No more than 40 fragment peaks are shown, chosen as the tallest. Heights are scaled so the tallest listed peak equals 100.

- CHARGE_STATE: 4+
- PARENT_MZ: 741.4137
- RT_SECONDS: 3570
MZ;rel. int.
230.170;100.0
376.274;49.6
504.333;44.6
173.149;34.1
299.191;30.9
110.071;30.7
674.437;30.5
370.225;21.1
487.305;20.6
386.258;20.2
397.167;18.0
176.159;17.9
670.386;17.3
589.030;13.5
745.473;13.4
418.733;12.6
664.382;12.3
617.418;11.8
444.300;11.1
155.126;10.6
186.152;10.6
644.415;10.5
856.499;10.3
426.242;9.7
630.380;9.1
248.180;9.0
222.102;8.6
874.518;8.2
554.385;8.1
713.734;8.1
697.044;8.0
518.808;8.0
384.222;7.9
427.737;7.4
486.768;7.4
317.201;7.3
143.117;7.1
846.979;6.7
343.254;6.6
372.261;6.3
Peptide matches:
  (+229.16)-S(+79.97)PK(+229.16)PVK(+229.16)PVEDEDEAGLQK(+229.16) [90%]
PTMs: a TMT 6/10/11-plex tag on the N-terminus, phosphorylation on S1, a TMT 6/10/11-plex tag on K3, a TMT 6/10/11-plex tag on K6 and a TMT 6/10/11-plex tag on K18
Formula: C117[13C]16H221N26[15N]4O42P
Monoisotopic mass: 2961.6235 Da
Mass error: +0.7 ppm
Intensity explained: 49%
Bond coverage: 8 of 17
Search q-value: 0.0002
Organism: Homo sapiens
Assigned peaks:
230.170  intact tag
376.274  y1
504.333  y2
674.437  y4
487.305  y2-NH3
397.167  b1
745.473  y5
617.418  y3
856.499  y6-H2O
426.242  b3 2+
874.518  y6
554.385  int. K(+229.16)PV
697.044  b12 3+

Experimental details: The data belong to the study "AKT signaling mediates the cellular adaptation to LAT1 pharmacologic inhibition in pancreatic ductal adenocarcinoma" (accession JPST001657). The sample is from Homo sapiens. The peptides come from proteins digested with trypsin. MS instrument: Q Exactive.